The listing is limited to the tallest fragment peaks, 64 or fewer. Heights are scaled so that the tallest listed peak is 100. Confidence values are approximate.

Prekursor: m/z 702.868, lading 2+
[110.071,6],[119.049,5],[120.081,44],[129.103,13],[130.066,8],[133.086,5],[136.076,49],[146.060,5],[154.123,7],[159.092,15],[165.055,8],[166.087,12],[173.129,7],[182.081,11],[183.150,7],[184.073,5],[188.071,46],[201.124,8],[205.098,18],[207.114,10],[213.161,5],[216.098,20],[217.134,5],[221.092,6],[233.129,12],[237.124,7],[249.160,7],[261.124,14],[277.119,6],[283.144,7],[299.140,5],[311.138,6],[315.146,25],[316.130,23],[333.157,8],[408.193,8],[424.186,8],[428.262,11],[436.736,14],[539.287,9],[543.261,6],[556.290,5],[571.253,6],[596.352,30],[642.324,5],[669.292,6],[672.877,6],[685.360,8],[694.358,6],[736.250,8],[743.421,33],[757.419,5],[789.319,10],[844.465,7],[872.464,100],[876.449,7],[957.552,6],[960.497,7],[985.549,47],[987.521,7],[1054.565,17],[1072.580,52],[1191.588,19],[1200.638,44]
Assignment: RALSPAFELSQW
How sure: 0.99
Modifications: none; Molecular formula: C65H97N17O18; Calculated monoisotopic mass: 1403.7197 Da; Share of listed intensity explained: 57%; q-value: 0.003; Protein match: Nicastrin (NCSTN, Q92542); Position in protein: 629-640; Protein's organism: Homo sapiens; Observed mass: 1403.721 Da; Residues the ladder does not order: R1-S4, P5-A6
Assigned peaks: b8 at 872.464; b10 at 1072.580; b9 at 985.549; imm F at 120.081; b11 at 1200.638; b7 at 743.421; b6 at 596.352; y2-H2O at 315.146; y2-NH3 at 316.130; SQ internal at 216.098; y1 at 205.098; b10-H2O at 1054.565; imm W at 159.092; b8++ at 436.736; b4 at 428.262; y2 at 333.157; LS internal at 201.124; LS-CO internal at 173.129; a8 at 844.465; a9 at 957.552; FE internal at 277.119; precursor-NH3++ at 694.358

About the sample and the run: Sample origin: Homo sapiens. Recorded for this sample: material: primary tumor tissue (colon); clinical group: colorectal adenocarcinoma; extract: HLA class I peptides (W6/32 immunoprecipitation). Digestion: none; peptides measured without protease treatment. For these measurements the instrument was Orbitrap Ascend.